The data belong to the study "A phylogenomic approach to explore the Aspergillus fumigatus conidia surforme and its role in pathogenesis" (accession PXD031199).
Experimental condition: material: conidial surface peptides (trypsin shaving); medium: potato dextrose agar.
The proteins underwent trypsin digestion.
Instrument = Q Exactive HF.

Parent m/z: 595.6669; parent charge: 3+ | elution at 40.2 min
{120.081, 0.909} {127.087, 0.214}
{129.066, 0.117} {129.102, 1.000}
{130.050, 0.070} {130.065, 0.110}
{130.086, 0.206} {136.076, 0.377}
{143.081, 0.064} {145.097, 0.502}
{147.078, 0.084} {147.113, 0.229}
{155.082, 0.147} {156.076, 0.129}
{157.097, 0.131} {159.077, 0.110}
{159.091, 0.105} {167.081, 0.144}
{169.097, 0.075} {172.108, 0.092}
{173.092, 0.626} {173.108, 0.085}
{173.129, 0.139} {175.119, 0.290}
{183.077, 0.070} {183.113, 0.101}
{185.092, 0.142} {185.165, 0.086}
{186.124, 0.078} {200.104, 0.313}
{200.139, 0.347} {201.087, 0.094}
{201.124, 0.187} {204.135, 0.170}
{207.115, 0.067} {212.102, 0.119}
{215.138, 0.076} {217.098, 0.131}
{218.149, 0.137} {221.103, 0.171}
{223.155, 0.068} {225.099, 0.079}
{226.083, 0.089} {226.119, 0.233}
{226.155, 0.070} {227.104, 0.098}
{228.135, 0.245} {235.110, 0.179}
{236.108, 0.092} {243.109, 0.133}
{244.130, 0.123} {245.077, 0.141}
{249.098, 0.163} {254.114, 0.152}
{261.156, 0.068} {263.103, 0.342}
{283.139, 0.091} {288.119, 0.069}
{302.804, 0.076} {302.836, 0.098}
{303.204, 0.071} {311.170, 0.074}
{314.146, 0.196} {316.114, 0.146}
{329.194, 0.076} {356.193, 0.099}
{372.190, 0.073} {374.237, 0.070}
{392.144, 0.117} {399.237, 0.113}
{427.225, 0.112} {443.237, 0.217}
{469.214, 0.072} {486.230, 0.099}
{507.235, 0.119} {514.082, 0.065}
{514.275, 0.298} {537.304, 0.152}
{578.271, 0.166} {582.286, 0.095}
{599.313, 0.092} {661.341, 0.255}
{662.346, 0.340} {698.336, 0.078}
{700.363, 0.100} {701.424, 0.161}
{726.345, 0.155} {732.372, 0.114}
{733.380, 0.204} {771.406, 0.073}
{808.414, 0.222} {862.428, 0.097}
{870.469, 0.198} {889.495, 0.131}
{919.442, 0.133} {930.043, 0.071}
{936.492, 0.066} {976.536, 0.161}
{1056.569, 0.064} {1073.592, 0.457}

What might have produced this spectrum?
TAAQNIIPSSTGAAKAVGK 99%

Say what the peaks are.
129.102 -> y1-18 | 130.086 -> y1-17 | 145.097 -> a2 | 147.113 -> y1 | 155.082 -> b2-18 | 173.092 -> b2 | 186.124 -> y2-18 | 200.104 -> int(GAA) | 204.135 -> y2 | 226.119 -> b3-18 | 228.135 -> int(AVG) | 244.130 -> b3 | 303.204 -> y3 | 314.146 -> int(AQN) | 356.193 -> int(QNI) | 372.190 -> b4 | 374.237 -> y4 | 486.230 -> b5 | 537.304 -> y12^2 | 582.286 -> b6-17 | 599.313 -> b6 | 701.424 -> y8 | 733.380 -> b16-17^2 | 889.495 -> y10 | 976.536 -> y11 | 1056.569 -> y12-17 | 1073.592 -> y12